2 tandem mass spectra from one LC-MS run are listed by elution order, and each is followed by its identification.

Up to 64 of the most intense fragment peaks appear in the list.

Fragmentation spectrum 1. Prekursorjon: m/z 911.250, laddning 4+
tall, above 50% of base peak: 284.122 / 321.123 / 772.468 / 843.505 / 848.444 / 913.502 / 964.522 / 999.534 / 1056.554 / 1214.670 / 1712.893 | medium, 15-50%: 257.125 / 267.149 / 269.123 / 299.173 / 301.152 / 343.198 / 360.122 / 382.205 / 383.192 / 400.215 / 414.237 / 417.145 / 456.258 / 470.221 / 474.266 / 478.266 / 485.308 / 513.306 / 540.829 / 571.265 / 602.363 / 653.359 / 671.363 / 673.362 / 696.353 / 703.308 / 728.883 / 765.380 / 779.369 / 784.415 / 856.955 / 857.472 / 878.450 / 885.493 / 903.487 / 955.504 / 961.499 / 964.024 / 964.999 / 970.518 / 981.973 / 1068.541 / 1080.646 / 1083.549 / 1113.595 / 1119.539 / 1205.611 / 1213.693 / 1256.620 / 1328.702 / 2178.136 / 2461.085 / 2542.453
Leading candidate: LTAQVASLTSELTTLNATIQQQDQELAGLKQQAK selected as M+1 (prob. 85%)
Chemical formula: C155H266N44O56
Explained intensity: 57%
Organism: Homo sapiens
Peak assignments: y17++ isotope = 964.522, y19++ = 1056.554, y15-NH3++ = 848.444, y8 = 843.505, y7 = 772.468, y16++ = 913.502, b12 = 1214.670, y18++ = 999.534, y15 = 1712.893, b4 = 414.237, y4 = 474.266, b7 = 671.363, y11 = 1213.693, y14-NH3++ = 784.415, b5 = 513.306, y12 = 1328.702, y15++ = 856.955, b11-H2O = 1083.549, b7-H2O = 653.359, y4-H2O = 456.258, b9 = 885.493, y5 = 602.363, int. TAQ = 301.152, y17++ = 964.024, a5 = 485.308, int. TIQ = 343.198, int. AQV = 299.173, b10-NH3 = 955.504, y22-NH3++ = 1205.611, int. QQ = 257.125, y13++ = 728.883

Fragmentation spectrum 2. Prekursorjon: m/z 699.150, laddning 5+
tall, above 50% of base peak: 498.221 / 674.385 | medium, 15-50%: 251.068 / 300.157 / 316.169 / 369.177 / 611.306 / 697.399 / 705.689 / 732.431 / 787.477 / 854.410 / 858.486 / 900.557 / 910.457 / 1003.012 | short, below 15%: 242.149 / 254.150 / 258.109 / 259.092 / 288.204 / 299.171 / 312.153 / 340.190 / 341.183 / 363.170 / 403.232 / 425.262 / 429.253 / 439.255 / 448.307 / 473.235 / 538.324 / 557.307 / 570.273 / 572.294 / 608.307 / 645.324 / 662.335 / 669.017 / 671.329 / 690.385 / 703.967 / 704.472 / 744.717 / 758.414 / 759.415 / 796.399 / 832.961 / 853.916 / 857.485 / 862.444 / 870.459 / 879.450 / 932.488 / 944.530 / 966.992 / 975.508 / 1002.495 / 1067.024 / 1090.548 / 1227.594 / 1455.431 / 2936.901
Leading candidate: MALIQMGSVEEAVQ[Deamidated]ALIDLHNHDLGENHHLR (prob. 90%)
Chemical formula: C149H239N45O48S2
Explained intensity: 28%
Organism: Homo sapiens
Peak assignments: int. EAV = 300.157, y15++ = 910.457, y22+++ = 854.410, b3 = 316.169, y7 = 862.444, y18++ = 1067.024, y17++ = 1002.495, y3 = 425.262, y14++ = 853.916, y13++ = 796.399, y16++ = 966.992, y2 = 288.204, b5 = 557.307, y8 = 975.508, y10 = 1227.594, y9 = 1090.548, b4 = 429.253, y11++ = 671.329, y19+++ = 744.717

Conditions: The biological source of the sample is Homo sapiens. Sample details: material: colon mucosa biopsy (sigmoid); clinical group: ulcerative colitis (non-inflamed tissue); method: nanoLC C18, Q Exactive Plus, positive DDA, label-free. The digesting enzyme was trypsin. The peptide ions were fragmented by HCD.